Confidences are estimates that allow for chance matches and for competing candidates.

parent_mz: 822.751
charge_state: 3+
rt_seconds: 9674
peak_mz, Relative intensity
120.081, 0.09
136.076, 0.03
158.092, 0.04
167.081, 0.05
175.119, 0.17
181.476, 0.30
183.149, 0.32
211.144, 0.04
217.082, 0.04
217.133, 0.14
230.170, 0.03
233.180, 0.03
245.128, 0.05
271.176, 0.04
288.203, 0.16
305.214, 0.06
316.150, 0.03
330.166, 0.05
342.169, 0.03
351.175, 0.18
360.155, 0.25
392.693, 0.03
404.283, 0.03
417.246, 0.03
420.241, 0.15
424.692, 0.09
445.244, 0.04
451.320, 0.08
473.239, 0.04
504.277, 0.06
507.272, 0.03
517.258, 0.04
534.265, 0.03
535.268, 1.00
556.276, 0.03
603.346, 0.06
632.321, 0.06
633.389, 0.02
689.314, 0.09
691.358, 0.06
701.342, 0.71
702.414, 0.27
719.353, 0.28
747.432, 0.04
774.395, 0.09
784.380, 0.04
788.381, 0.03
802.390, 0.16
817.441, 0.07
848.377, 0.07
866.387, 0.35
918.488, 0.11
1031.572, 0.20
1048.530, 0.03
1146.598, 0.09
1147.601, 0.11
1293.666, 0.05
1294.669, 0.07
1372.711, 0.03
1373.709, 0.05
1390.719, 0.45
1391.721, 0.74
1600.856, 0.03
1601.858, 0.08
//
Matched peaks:
mz,ion
175.119,y1
288.203,y2
417.246,y3
504.277,y4
603.346,y5
702.414,y6
817.441,y7
918.488,y8
1031.572,y9
1146.598,y10
1293.666,y11
1390.719,y12
1600.856,y14
420.241,b1
535.268,b2
632.321,b3
719.353,b4
866.387,b5
158.092,y1-17
271.176,y2-17
1372.711,y12-18
517.258,b2-18
701.342,b4-18
802.390,b5-64
848.377,b5-18
507.272,a2
691.358,a4
183.149,int. PL-28
211.144,int. PL
217.082,int. TD
217.133,int. PF-28
245.128,int. PF
316.150,int. TDV
330.166,int. DLT
360.155,int. PFD
473.239,int. LPFD
689.314,int. PFDLTD
120.081,immonium F
305.214,intact tag
1147.601,y10 13C
1294.669,y11 13C
1373.709,y12-18 13C
1391.721,y12 13C
Ranked matches:
1. [TMTpro]-DDPSM[Oxidation]PLPFDLTDVVSELR (prob. 0.99)
Modified residues: a TMTpro tag on the N-terminus and oxidation on M5
Elemental formula: C102[13C]7H173N23[15N]2O37S
Calculated mass: 2465.2320 Da
Explained intensity: 84%
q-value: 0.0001
Protein match: Alpha-ketoglutarate-dependent dioxygenase FTO (Fto, Q8BGW1)
Protein positions: 476-494
Neutral mass: 2465.231 Da

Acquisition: Organisms in this study: Homo sapiens and Mus musculus. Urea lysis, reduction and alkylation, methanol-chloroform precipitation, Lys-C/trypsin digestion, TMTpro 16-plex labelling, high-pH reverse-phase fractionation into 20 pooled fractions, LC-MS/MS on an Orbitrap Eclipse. Recorded for this sample: run type: fraction series; material: hippocampus; tmt channels: wild type and Crbn knockout mice (4 each); fraction: 7. For digestion, trypsin was used. MS/MS on Orbitrap Eclipse, fragmentation by HCD.